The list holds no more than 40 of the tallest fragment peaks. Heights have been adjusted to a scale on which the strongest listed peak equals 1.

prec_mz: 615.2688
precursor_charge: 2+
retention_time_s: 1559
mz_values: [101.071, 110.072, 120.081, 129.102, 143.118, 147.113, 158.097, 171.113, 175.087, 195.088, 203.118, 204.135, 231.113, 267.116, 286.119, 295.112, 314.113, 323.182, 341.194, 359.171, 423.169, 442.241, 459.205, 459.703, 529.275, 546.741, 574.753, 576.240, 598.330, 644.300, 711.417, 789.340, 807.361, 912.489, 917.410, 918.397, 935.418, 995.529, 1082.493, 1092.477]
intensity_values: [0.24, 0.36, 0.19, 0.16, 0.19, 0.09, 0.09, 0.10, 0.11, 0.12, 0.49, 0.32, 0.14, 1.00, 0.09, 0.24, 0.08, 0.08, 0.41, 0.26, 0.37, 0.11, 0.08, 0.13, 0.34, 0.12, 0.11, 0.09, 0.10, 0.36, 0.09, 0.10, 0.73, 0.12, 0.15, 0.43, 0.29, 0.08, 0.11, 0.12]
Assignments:
ion	m/z
y1	147.11
y2	204.14
y3	341.19
y4	442.24
y5	529.28
y6	644.30
y7	807.36
y8	935.42
y9	1082.49
b2	295.11
b3	423.17
y1-H2O	129.10
y3-H2O	323.18
y8-H2O	917.41
y8-NH3	918.40
y8-NH3++	459.70
b2-CH4SO	231.11
b3-CH4SO	359.17
a2	267.12
internal HG	195.09
imm Q	101.07
imm H	110.07
imm F	120.08
Putative IDs:
  M[Oxidation]FQYDSTHGK | very strong
PTMs: oxidation on M1
Chemical formula: C53H76N14O18S
Theoretical neutral mass: 1228.5183 Da
Error: +3.9 ppm
Protein match: Glyceraldehyde-3-phosphate dehydrogenase (GAPDH, P04406)
Species: Homo sapiens
Cleavage: one end was not made by the enzyme
Order not shown by the fragments: none

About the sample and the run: Derived from Homo sapiens. Conditions of this sample: strain: VCaP; material: prostate cancer cell line. For digestion, trypsin was used. MS2 spectra: HCD, acquired on Q Exactive Plus.